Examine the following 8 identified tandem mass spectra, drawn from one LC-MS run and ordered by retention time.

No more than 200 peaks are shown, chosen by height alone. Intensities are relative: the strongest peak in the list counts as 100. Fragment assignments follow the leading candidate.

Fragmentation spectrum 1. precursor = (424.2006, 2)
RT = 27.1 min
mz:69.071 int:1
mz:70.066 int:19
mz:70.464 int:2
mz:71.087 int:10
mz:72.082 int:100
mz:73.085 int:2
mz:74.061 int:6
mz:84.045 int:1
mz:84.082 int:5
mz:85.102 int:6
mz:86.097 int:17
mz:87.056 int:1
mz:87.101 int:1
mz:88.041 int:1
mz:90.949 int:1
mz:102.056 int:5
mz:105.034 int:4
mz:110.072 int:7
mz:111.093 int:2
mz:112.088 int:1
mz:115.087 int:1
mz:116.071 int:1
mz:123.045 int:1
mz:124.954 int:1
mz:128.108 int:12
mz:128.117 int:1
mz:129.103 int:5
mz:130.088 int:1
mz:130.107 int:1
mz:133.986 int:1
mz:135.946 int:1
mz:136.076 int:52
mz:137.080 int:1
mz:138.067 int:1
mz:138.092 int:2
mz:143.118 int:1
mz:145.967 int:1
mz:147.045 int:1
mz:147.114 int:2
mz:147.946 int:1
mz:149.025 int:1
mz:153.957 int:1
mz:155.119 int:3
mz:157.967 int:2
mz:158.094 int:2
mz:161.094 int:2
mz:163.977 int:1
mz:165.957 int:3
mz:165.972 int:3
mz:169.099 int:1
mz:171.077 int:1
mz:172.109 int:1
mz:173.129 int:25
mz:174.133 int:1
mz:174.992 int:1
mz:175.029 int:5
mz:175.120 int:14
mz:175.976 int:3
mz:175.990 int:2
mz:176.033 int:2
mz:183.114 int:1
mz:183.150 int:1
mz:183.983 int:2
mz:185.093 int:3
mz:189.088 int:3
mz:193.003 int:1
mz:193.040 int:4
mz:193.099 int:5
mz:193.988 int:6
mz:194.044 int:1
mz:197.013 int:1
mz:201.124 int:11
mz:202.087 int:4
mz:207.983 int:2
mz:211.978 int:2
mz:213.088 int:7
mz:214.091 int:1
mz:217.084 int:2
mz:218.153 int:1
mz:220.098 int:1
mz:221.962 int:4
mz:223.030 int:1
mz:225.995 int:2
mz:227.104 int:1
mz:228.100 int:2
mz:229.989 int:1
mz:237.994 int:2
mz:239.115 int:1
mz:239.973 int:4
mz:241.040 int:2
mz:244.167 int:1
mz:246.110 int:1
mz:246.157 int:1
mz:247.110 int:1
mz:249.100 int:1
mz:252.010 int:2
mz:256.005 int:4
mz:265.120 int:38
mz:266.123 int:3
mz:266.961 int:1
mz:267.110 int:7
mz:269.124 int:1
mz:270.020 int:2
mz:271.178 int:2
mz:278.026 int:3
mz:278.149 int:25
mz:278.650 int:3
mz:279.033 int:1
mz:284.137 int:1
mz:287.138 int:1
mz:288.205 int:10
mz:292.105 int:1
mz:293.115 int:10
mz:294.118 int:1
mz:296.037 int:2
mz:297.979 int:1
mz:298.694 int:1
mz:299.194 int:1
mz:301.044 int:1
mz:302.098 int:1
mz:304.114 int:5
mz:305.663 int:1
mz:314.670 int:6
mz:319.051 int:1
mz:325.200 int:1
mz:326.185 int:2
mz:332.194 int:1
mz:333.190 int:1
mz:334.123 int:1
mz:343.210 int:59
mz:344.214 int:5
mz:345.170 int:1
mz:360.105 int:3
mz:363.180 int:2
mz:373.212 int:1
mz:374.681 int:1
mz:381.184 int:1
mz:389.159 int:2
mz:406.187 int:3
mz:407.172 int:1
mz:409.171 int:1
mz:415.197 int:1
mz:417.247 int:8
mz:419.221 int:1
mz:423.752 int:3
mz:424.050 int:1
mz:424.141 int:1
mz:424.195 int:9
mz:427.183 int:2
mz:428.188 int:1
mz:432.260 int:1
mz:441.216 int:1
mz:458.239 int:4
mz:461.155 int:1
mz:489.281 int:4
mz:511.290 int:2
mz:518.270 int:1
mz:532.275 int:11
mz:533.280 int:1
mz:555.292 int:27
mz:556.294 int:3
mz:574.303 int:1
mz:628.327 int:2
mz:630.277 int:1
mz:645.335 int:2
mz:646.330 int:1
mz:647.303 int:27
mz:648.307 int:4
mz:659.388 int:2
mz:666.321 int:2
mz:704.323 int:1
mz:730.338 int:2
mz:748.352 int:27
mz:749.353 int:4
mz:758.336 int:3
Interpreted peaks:
  70.066 immonium P
  84.045 immonium E-18
  88.041 immonium D
  102.056 immonium E
  112.088 immonium R-17
  136.076 immonium Y
  137.080 immonium Y+i
  158.094 y1-17
  175.120 y1
  246.157 y2
  265.120 a2
  266.123 a2+i
  278.149 y5^2
  278.650 y5^2+i
  293.115 b2
  294.118 b2+i
  325.200 y3-18
  326.185 y3-17
  343.210 y3
  344.214 y3+i
  415.197 prec-18^2
  441.216 y4-17
  458.239 y4
  555.292 y5
  556.294 y5+i
  666.321 y6-18
Suggested sequence: YEPDPAR 95%
Mods: none
Formula: C37H54N10O13
Mass error: -0.6 ppm
Backbone bonds with an ion: 5 of 6
Measured neutral mass: 846.387 Da
Likely co-fragmented peptide: VTDDEIR [z=2] - b2 201.124, y2 288.205, y3 417.247, y4 532.275, y5 647.303, y6 748.352

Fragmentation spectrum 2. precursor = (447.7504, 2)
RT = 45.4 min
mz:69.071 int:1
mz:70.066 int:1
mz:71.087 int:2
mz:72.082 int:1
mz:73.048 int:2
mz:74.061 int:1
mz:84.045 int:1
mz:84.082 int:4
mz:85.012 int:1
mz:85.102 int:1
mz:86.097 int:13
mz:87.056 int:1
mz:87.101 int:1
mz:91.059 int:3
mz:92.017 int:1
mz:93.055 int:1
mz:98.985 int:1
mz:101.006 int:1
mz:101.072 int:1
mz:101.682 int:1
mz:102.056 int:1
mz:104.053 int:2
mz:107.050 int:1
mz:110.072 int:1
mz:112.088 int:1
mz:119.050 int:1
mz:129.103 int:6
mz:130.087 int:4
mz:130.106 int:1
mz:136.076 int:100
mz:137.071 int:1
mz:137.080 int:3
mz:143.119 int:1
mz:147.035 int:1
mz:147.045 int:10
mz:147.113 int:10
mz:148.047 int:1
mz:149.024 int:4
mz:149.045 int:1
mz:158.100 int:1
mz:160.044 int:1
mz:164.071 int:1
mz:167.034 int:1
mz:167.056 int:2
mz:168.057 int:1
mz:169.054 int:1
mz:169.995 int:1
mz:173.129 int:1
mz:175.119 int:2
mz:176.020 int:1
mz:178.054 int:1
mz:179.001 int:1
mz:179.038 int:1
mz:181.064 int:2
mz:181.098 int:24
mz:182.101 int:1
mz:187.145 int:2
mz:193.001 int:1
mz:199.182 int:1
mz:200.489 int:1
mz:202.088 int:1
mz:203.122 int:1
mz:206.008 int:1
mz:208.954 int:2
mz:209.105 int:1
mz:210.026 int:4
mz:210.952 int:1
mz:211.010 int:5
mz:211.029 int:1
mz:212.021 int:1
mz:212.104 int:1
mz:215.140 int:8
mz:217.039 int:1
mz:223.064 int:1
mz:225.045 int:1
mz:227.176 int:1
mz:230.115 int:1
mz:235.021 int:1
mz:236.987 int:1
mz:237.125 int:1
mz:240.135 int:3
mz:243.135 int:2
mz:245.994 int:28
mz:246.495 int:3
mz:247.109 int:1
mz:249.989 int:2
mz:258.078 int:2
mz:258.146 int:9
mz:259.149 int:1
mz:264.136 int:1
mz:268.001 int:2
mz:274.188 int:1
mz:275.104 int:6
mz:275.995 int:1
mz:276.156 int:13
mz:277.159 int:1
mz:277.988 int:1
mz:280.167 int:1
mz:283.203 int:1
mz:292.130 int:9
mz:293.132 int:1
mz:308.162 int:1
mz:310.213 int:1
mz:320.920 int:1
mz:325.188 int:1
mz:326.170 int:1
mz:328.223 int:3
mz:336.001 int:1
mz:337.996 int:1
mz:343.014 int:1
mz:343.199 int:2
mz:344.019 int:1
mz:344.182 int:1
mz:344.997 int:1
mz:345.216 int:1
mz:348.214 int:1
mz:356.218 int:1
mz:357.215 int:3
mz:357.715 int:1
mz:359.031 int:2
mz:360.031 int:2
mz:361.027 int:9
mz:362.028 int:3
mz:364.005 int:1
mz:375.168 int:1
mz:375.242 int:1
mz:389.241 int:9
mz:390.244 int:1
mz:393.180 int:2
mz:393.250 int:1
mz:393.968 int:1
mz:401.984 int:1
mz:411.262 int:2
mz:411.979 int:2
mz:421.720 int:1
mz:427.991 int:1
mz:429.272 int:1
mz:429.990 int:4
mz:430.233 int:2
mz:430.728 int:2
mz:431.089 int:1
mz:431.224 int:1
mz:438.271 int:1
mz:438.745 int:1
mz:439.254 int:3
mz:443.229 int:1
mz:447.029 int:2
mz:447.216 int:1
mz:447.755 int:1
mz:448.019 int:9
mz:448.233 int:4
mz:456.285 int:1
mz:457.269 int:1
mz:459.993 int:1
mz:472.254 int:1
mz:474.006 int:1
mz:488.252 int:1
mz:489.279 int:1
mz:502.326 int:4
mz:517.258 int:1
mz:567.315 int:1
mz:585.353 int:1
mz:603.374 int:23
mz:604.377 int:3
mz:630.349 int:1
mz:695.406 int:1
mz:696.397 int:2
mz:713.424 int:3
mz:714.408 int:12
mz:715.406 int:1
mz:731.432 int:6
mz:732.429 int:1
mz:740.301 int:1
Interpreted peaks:
  74.061 immonium T
  84.045 immonium E-18
  84.082 immonium K-17
  86.097 immonium L/I
  87.101 immonium L/I+i
  101.072 immonium Q
  102.056 immonium E
  129.103 y1-18
  130.087 y1-17
  130.106 y1-18+i
  136.076 immonium Y
  137.080 immonium Y+i
  147.113 y1
  187.145 internal TL-28
  199.182 internal LI-28
  212.104 internal QT-18
  215.140 internal TL
  227.176 internal LI
  230.115 internal QT
  243.135 internal IE
  258.146 y2-18
  259.149 y2-18+i
  264.136 a2
  275.104 b2-17
  276.156 y2
  277.159 y2+i
  292.130 b2
  293.132 b2+i
  310.213 internal TLI-18
  325.188 internal QTL-18
  328.223 internal TLI
  343.199 internal QTL
  356.218 internal LIE
  357.215 y6-18^2
  357.715 y6-18^2+i
  375.168 b3-18
  389.241 y3
  390.244 y3+i
  393.180 b3
  438.745 prec-18^2
  447.755 prec^2
  456.285 internal QTLI
  457.269 internal TLIE
  488.252 b4-18
  502.326 y4
  603.374 y5
  604.377 y5+i
  713.424 y6-18
  714.408 y6-17
  715.406 y6-17+i
  731.432 y6
  732.429 y6+i
Suggested sequence: YQTLIEK 99%
Mods: none
Formula: C41H67N9O13
Mass error: +0.5 ppm
Backbone bonds with an ion: 6 of 6
Measured neutral mass: 893.486 Da

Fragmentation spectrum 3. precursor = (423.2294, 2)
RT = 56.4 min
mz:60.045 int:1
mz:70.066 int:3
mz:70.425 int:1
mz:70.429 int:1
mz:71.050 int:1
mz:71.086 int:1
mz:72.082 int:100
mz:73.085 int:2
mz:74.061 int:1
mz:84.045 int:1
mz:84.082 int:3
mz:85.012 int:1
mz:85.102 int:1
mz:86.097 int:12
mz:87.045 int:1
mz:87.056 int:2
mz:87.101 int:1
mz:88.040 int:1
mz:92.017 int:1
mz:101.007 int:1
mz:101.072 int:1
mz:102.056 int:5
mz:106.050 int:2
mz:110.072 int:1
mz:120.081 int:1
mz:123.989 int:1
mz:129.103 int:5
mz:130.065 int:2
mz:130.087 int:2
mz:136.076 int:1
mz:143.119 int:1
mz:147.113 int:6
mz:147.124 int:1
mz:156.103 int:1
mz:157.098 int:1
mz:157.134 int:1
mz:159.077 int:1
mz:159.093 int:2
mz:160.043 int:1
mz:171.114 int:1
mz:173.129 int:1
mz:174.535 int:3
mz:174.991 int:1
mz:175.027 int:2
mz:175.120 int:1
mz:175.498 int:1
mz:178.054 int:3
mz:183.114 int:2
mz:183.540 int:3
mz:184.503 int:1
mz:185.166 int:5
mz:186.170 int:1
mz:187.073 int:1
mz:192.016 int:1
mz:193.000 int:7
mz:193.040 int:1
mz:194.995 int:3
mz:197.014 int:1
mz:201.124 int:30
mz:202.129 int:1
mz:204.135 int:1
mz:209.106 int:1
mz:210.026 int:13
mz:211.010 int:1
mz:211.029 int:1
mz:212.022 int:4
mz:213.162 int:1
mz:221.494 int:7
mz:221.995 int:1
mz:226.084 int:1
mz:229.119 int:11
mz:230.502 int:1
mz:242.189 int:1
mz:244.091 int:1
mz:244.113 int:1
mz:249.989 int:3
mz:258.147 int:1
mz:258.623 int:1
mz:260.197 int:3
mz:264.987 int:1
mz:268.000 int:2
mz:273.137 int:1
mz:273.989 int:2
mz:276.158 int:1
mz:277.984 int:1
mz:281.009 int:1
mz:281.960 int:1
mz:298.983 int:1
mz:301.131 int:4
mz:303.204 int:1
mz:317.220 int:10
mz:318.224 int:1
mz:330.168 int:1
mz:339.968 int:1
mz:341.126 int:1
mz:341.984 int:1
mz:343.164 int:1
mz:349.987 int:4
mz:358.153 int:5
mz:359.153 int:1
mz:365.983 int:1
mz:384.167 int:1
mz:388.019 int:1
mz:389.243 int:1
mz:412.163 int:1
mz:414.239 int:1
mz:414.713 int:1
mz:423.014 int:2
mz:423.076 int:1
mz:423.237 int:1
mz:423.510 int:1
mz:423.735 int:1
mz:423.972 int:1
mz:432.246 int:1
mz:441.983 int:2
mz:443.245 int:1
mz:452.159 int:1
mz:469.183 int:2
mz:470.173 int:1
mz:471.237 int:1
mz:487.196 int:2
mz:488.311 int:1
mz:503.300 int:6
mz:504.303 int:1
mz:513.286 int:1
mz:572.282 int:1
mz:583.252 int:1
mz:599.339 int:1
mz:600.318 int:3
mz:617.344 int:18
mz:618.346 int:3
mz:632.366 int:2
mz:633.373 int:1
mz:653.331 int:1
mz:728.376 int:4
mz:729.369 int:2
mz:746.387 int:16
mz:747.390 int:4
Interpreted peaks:
  72.082 immonium V
  73.085 immonium V+i
  84.045 immonium E-18
  84.082 immonium K-17
  86.097 immonium L/I
  87.056 immonium N
  87.101 immonium L/I+i
  102.056 immonium E
  129.103 y1-18
  130.087 y1-17
  143.119 internal GL-28
  147.113 y1
  159.093 immonium W
  171.114 internal GL
  201.124 a2
  202.129 a2+i
  229.119 b2
  242.189 y2-18
  260.197 y2
  273.137 internal NW-28
  301.131 internal NW
  317.220 y3
  318.224 y3+i
  343.164 b3
  358.153 internal NWG
  359.153 internal NWG+i
  471.237 internal NWGL
  487.196 internal ENWG
  503.300 y4
  504.303 y4+i
  600.318 y5-17
  617.344 y5
  618.346 y5+i
  728.376 y6-18
  746.387 y6
  747.390 y6+i
Suggested sequence: VENWGLK 99%
Mods: none
Formula: C39H60N10O11
Mass error: -0.1 ppm
Backbone bonds with an ion: 6 of 6
Measured neutral mass: 844.444 Da

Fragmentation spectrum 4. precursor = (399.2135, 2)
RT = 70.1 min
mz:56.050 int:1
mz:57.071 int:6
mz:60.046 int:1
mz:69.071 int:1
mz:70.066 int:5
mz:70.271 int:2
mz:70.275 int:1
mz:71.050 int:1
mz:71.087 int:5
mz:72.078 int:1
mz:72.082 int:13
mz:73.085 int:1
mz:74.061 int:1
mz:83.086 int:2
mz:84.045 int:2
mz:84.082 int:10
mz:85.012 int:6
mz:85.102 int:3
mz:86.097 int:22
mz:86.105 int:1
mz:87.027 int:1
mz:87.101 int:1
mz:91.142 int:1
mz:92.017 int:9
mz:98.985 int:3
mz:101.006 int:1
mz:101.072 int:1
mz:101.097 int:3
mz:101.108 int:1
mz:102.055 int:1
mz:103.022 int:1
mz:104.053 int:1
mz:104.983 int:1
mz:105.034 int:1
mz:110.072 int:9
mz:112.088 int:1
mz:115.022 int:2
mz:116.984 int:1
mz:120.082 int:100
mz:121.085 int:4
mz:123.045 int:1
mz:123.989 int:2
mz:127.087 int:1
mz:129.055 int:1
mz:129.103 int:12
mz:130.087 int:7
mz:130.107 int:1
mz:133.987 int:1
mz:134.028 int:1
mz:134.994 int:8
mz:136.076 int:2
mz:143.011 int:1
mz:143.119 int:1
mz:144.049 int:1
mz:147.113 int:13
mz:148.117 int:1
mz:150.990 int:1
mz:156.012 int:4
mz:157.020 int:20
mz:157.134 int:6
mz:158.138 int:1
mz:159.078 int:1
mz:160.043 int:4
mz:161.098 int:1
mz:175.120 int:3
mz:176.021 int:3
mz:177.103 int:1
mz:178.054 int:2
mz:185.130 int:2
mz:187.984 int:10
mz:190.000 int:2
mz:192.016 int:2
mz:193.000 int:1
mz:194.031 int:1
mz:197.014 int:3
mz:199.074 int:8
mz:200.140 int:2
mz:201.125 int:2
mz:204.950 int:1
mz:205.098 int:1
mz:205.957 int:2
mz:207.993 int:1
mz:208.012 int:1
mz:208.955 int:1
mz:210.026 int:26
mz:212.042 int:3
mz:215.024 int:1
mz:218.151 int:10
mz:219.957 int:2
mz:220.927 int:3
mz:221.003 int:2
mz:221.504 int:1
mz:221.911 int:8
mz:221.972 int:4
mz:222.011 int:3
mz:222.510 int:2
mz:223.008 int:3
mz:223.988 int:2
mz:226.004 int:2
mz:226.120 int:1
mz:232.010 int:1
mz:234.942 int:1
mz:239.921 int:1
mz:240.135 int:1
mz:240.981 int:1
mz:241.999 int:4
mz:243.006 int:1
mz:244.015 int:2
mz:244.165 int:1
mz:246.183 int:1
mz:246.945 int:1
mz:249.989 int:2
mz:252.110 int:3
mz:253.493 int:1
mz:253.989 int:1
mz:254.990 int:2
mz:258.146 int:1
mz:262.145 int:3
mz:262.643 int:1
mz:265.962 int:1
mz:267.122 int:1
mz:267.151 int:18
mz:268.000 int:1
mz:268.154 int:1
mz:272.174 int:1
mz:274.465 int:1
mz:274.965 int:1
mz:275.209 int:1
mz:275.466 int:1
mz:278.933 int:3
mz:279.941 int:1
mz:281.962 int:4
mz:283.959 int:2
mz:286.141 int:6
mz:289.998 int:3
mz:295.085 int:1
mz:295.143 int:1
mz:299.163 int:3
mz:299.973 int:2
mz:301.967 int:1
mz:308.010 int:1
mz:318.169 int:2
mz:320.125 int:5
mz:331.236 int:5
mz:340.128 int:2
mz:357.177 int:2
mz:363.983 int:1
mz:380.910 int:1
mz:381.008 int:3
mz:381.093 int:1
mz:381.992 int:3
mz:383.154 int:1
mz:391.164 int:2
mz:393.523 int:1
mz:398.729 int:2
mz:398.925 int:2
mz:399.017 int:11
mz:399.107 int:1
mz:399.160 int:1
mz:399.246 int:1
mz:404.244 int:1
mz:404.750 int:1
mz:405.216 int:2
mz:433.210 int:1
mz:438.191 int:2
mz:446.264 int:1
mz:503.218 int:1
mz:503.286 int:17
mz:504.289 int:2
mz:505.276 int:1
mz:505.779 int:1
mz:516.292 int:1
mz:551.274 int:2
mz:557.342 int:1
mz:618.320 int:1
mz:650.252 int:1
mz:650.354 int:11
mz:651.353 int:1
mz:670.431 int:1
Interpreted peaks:
  84.082 immonium K-17
  86.097 immonium L/I
  87.101 immonium L/I+i
  101.108 immonium K
  120.082 immonium F
  121.085 immonium F+i
  129.103 y1-18
  130.087 y1-17
  130.107 y1-18+i
  147.113 y1
  148.117 y1+i
  157.134 internal IA-28
  158.138 internal IA-28+i
  177.103 internal FG-28
  185.130 internal IA
  200.140 y2-18
  201.125 y2-17
  205.098 internal FG
  218.151 y2
  267.151 a2
  268.154 a2+i
  286.141 internal GDI
  295.143 b2
  320.125 internal FGD
  331.236 y3
  357.177 internal GDIA
  433.210 internal FGDI
  446.264 y4
  503.286 y5
  504.289 y5+i
  650.354 y6
  651.353 y6+i
Suggested sequence: FFGDIAK 98%
Mods: none
Formula: C39H56N8O10
Mass error: +0.6 ppm
Backbone bonds with an ion: 6 of 6
Measured neutral mass: 796.412 Da

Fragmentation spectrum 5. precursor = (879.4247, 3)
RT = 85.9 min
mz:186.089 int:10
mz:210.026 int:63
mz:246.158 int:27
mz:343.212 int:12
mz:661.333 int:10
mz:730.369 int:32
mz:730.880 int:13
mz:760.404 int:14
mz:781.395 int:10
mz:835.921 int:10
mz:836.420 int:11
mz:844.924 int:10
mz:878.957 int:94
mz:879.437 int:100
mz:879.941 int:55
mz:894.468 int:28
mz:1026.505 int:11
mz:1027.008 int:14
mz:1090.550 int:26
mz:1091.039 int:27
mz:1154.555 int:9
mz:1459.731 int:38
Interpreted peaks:
  186.089 internal GQ
  246.158 y2
  661.333 y6
  730.369 y14^2
  760.404 y7
  835.921 y16-18^2
  836.420 y25^3
  844.924 y16^2
  879.437 prec^3
  894.468 y17^2
  1026.505 y19^2
  1027.008 y19^2+i
  1090.550 y21^2
  1154.555 y22^2
  1459.731 y14
Suggested sequence: EAAGQGATYVQTPEMTGAIVGDKDAR 90%
Mods: none
Formula: C110H178N32O41S
Mass error: -1.0 ppm
Backbone bonds with an ion: 10 of 25
Measured neutral mass: 2635.252 Da

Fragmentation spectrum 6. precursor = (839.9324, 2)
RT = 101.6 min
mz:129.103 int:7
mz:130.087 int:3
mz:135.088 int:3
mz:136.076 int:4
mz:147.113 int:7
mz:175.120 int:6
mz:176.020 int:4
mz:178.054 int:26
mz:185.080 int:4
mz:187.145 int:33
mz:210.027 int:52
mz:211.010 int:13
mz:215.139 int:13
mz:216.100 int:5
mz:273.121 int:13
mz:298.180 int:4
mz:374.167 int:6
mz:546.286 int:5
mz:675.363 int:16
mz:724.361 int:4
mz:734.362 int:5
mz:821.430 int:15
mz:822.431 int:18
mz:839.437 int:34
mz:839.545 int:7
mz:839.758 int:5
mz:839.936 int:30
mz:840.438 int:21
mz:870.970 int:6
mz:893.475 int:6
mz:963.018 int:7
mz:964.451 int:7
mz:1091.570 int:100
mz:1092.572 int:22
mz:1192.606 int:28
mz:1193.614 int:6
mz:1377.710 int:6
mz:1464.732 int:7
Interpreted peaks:
  175.120 y1
  187.145 a2
  215.139 b2
  273.121 internal SGQ
  374.167 internal SGQT
  546.286 y9^2
  675.363 y5
  724.361 y13-17^2
  822.431 y6
  839.936 prec^2
  840.438 prec^2+i
  893.475 y7
  1091.570 y9
  1092.572 y9+i
  1192.606 y10
  1193.614 y10+i
  1377.710 y12
  1464.732 y13
Suggested sequence: TLSGQTPTAFWNSIR 99%
Mods: none
Formula: C75H115N21O23
Mass error: +1.7 ppm
Backbone bonds with an ion: 8 of 14
Measured neutral mass: 1677.850 Da

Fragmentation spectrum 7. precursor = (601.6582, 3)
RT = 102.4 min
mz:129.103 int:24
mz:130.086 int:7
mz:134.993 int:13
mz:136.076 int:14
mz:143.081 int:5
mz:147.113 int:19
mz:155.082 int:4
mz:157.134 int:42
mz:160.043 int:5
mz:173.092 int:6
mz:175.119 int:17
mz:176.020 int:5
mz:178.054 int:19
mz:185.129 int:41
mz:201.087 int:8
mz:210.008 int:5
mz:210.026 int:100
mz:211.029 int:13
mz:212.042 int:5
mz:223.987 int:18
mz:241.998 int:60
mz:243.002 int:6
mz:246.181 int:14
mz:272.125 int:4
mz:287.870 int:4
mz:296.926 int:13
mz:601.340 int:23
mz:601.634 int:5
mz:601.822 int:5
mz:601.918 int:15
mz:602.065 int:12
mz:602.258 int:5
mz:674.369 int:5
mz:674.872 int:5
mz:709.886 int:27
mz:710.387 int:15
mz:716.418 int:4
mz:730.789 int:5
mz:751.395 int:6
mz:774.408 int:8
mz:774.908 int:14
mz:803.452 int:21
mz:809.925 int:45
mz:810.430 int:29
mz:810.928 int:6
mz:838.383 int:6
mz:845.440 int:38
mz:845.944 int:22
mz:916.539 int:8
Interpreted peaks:
  129.103 y1-18
  130.086 y1-17
  143.081 internal AA
  147.113 y1
  157.134 a2
  173.092 internal AE-28
  185.129 b2
  201.087 internal AE
  246.181 y2
  272.125 internal AAE
  674.369 y12^2
  674.872 y12^2+i
  709.886 y13^2
  710.387 y13^2+i
  716.418 y6
  774.408 y14^2
  774.908 y14^2+i
  803.452 y7
  809.925 y15^2
  810.430 y15^2+i
  810.928 y15^2+2i
  845.440 y16^2
  845.944 y16^2+i
  916.539 y8
Suggested sequence: LAAEAGMDKLSLEEVVK 99%
Mods: none
Formula: C78H135N19O27S
Mass error: +1.8 ppm
Backbone bonds with an ion: 10 of 16
Measured neutral mass: 1801.953 Da

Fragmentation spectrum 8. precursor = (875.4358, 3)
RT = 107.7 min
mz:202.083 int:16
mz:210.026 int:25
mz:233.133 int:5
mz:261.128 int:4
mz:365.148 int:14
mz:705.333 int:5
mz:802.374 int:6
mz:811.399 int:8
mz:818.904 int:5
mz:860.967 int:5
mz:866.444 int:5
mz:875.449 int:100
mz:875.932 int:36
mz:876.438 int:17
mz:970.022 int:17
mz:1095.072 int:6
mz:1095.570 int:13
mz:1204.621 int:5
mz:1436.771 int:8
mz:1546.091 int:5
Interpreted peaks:
  202.083 b2
  365.148 b3
  860.967 y17^2
  970.022 y19^2
  1095.072 y21^2
  1095.570 y21^2+i
  1436.771 y14
Suggested sequence: SNYASYFANGISATTSGEKLEASKK 90%
Mods: none
Formula: C114H178N30O41
Mass error: +3.4 ppm
Backbone bonds with an ion: 6 of 24
Measured neutral mass: 2623.286 Da

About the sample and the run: The proteins were cleaved with trypsin. For these measurements the instrument was Q Exactive.